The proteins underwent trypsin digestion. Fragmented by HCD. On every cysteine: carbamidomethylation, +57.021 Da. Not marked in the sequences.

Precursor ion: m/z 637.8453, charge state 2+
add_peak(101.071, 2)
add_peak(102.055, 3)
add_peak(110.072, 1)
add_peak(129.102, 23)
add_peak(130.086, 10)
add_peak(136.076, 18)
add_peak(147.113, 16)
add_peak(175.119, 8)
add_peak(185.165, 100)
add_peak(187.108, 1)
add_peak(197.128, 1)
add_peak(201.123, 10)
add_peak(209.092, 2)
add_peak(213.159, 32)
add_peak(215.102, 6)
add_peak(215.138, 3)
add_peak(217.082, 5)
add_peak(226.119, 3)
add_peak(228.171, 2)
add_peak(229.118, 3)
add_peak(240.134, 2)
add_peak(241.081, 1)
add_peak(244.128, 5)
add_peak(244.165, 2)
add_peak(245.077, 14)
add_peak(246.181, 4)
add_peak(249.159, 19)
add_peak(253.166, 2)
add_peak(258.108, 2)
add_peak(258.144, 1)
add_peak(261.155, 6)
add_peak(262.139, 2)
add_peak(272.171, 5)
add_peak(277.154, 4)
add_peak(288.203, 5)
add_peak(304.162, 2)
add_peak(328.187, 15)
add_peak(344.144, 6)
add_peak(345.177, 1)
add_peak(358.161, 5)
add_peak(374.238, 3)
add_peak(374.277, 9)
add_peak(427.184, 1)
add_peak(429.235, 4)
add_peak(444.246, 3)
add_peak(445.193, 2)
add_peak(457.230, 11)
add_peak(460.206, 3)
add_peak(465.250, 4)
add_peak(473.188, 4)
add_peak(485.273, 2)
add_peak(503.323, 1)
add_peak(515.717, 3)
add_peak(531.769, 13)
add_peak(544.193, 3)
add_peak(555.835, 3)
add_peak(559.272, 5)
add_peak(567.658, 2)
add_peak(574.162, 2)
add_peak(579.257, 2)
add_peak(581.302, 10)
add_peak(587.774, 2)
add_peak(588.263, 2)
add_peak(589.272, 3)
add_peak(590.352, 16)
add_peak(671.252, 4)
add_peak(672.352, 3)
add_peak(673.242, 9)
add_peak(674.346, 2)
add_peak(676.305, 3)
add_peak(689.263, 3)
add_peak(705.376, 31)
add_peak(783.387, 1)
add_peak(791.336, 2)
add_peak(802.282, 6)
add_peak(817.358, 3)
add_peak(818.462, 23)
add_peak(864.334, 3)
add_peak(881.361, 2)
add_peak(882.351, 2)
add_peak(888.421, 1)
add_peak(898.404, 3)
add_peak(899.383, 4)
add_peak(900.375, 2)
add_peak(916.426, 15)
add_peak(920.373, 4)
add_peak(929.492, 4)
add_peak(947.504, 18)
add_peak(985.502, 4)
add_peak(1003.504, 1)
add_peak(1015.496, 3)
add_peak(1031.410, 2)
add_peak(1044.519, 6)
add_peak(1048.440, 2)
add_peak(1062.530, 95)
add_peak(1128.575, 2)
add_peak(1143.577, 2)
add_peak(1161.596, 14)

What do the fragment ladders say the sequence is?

The precursor sits at m/z 637.8453 with charge 2+, so the neutral mass is 1273.676 Da.

For the y series, read from the C-terminus and start from water plus a proton (19.018):
y1 147.113: +128.095 = K
y2 246.181: +99.068 = V
y3 374.277: +128.096 = K
y4 503.323: +129.046 = E
y5 590.352: +87.029 = S
y6 705.376: +115.024 = D
y7 818.462: +113.086 = L/I
y8 947.504: +129.042 = E
y9 1062.530: +115.026 = D
y10 1161.596: +99.066 = V
The gap from the last y ion to the whole peptide (MH+) is 113.09, which corresponds to L/I

Series: b; read from: N-terminus; start: a proton (1.007):
b2 213.159: +212.152 = possibly L/I + V (order not shown)
b3 328.187: +115.028 = D
b4 457.230: +129.043 = E
b? 1128.575: +671.345 = a gap of unknown composition
Mass difference, last b ion to MH+ minus H2O: 128.10 = K

Assigned peptide IVDEIDSEKVK, theoretical mass 1273.677 Da. Telling L from I takes more than these masses.

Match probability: 0.99
Fragment assignments:
imm(E): 102.055
y1-18: 129.102
y1-17: 130.086
y1: 147.113
a2: 185.165
VD-28 internal: 187.108
ID-28 internal: 201.123
b2: 213.159
VD internal: 215.102
SE internal: 217.082
y2-18: 228.171
ID internal: 229.118
EK-18 internal: 240.134
DE internal: 245.077
y2: 246.181
EK internal: 258.144
b3: 328.187
VDE internal: 344.144
SEK internal: 345.177
DEI internal: 358.161
y3: 374.277
a4: 429.235
SEKV internal: 444.246
EIDS internal: 445.193
b4: 457.230
DSEK internal: 460.206
y8-18^2: 465.250
DEID internal: 473.188
y4: 503.323
y9^2: 531.769
y10^2: 581.302
y5: 590.352
y6: 705.376
y7: 818.462
y8-18: 929.492
y8: 947.504
y9-18: 1044.519
y9: 1062.530
b10: 1128.575
y10: 1161.596